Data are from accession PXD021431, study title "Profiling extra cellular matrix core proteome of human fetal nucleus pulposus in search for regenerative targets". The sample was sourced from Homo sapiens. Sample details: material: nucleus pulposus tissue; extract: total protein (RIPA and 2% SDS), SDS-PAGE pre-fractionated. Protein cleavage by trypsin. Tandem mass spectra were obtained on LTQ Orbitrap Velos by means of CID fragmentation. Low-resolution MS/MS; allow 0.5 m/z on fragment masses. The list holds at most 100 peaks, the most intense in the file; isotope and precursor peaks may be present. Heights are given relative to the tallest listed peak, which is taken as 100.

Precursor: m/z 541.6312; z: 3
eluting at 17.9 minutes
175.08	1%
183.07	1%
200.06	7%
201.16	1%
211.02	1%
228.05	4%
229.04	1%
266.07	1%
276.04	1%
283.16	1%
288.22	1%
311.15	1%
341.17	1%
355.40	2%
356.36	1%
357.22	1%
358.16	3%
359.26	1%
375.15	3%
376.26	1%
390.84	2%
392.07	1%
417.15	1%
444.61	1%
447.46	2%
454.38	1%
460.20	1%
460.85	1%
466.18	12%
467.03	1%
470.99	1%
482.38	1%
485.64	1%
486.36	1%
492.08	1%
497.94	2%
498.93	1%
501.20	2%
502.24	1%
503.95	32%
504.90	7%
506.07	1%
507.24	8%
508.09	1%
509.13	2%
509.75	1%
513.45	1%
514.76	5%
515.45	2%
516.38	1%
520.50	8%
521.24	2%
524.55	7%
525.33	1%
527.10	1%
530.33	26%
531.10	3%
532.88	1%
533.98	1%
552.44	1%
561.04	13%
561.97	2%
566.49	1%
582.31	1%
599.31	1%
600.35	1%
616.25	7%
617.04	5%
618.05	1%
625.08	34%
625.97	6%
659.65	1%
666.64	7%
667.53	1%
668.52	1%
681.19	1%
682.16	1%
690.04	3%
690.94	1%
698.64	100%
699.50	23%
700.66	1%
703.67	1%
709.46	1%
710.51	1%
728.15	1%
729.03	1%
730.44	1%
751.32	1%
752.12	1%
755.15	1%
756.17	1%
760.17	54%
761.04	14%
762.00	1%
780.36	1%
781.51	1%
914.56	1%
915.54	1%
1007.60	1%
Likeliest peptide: NLM(ox)QLNLAH(cam)NILR
Conf.: high, 90%
Precursor error: -0.3 ppm
Matched intensity: 49%
Bonds covered: 5 of 12
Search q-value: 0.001
From protein: Prolargin (PRELP, P51888)
Residues: 222-234
Neutral mass: 1621.872 Da
Residues whose order the peaks leave open: N1-L2, L7-R13
Ions assigned: y7++ = 447.46; y9++ = 561.04; y10++ = 625.08; y11++ = 698.64; y11+++ = 466.18; b2 = 228.05; b3 = 375.15; b5 = 616.25; b3-NH3 = 358.16; a2 = 200.06; y12+++ or y8++ = 503.95; b3-NH3 13C = 359.26; b3 13C = 376.26